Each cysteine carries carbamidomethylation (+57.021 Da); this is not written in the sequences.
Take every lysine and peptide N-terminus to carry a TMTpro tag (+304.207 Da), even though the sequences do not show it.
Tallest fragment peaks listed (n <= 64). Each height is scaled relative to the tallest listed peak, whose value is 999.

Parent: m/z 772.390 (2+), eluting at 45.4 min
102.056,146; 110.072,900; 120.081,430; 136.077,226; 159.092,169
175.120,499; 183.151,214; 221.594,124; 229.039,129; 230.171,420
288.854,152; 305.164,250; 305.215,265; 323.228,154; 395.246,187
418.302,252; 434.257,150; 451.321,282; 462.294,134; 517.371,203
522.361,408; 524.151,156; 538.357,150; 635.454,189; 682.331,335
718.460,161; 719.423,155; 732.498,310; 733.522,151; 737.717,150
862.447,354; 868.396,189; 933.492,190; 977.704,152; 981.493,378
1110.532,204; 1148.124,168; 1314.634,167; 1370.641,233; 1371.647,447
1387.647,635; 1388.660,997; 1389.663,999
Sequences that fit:
1. EELGEAMSAFR	highly likely
PTMs: only the fixed ones
Molecular formula: C60[13C]7H107N15[15N]2O22S
Monoisotopic mass: 1542.7673 Da
Backbone bonds with an ion: 6 of 10
Protein's organism: Mus musculus
Neutral mass: 1542.765 Da
Fragment assignments:
102.056,146 (E immonium); 110.072,900 (none); 120.081,430 (F immonium); 136.077,226 (none); 159.092,169 (none)
175.120,499 (y1); 183.151,214 (none); 221.594,124 (none); 229.039,129 (none); 230.171,420 (none)
288.854,152 (none); 305.164,250 (y2-NH3); 305.215,265 (tag ion); 323.228,154 (none); 395.246,187 (none)
418.302,252 (none); 434.257,150 (b1); 451.321,282 (none); 462.294,134 (none); 517.371,203 (none)
522.361,408 (none); 524.151,156 (none); 538.357,150 (none); 635.454,189 (none); 682.331,335 (y6)
718.460,161 (none); 719.423,155 (none); 732.498,310 (none); 733.522,151 (none); 737.717,150 (none)
862.447,354 (b5); 868.396,189 (y8); 933.492,190 (b6); 977.704,152 (none); 981.493,378 (y9)
1110.532,204 (y10); 1148.124,168 (none); 1314.634,167 (none); 1370.641,233 (none); 1371.647,447 (none)
1387.647,635 (none); 1388.660,997 (none); 1389.663,999 (none)

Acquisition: Source organism: Mus musculus. Conditions of this sample: material: medial prefrontal cortex. For digestion, trypsin was used. MS used: Orbitrap Fusion Lumos.